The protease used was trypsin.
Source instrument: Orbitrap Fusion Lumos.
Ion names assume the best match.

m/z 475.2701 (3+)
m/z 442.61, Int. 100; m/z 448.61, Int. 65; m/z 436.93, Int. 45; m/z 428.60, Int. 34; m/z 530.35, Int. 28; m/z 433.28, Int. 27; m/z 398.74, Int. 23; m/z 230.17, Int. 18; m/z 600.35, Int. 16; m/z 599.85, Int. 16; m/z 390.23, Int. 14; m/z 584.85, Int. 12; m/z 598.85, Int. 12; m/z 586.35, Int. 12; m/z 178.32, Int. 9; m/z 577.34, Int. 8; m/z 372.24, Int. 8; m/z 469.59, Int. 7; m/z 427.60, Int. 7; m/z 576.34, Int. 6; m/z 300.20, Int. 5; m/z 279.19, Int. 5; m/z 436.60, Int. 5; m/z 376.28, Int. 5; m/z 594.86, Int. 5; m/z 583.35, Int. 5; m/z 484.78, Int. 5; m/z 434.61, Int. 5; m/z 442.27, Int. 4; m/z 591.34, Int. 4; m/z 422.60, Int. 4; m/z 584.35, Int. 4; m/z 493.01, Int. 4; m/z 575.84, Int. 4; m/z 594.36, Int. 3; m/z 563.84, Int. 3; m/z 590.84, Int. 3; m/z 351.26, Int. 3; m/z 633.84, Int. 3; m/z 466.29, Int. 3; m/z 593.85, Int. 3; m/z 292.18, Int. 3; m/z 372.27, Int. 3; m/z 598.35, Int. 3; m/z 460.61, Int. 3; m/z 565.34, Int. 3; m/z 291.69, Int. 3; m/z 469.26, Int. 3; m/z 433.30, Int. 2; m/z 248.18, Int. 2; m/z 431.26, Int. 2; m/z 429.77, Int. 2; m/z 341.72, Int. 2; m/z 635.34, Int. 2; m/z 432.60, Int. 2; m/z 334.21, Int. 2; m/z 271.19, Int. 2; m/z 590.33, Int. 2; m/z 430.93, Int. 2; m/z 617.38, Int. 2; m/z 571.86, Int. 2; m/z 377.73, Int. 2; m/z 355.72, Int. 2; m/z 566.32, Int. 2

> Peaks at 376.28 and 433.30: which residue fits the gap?
A residue mass of 57.02, that of glycine (G), matches the observed gap of 57.02.

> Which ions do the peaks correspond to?
376.28 y1+ +K(tmt)
433.30 y2+ +G
530.35 y3+ +P
300.20 b3++ +(tmt)-GRR
442.27 y6-H3PO4++
291.69 b3-NH3++
355.72 b4-NH3++
398.74 b5-H3PO4++
442.61 parent-H3PO4+++
469.26 parent-H2O+++
469.59 parent-NH3+++
230.17 cleaved tag

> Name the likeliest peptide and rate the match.
(tmt)-GRRQS(ph)PGK(tmt), almost certain, 99%